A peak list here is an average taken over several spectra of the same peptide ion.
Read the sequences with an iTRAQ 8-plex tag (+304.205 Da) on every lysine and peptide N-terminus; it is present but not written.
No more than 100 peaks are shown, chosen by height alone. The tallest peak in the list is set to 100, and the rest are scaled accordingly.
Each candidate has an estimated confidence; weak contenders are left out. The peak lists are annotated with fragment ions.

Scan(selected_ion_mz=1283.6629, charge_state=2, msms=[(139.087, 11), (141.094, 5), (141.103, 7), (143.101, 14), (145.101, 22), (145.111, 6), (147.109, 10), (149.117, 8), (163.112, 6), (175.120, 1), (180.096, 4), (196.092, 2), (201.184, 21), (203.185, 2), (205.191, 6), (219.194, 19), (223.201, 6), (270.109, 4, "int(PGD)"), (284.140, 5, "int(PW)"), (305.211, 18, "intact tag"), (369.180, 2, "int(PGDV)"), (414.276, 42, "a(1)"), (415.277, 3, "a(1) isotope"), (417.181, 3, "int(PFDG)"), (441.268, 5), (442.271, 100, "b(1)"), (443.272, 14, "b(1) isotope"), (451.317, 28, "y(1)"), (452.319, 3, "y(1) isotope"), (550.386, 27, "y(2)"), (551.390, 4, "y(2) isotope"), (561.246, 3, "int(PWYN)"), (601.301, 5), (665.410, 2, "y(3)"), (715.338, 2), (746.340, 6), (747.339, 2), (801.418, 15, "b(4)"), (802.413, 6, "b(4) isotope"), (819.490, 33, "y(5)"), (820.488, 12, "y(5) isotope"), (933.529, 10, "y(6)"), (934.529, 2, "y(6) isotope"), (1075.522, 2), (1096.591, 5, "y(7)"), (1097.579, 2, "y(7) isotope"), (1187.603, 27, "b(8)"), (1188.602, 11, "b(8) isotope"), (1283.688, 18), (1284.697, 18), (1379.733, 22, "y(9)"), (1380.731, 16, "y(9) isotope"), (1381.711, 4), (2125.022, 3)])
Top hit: HPFDGITDPWYNPGDVK
Confidence: 0.99
Mods: only the fixed ones
Elemental formula: C105[13C]14H172N28[15N]2O33
Calculated monoisotopic mass: 2565.3113 Da
From protein: Hydrogenase-1 large chain (hyaB, P0ACD8)

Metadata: The material is from Escherichia coli. Fragmentation method: HCD.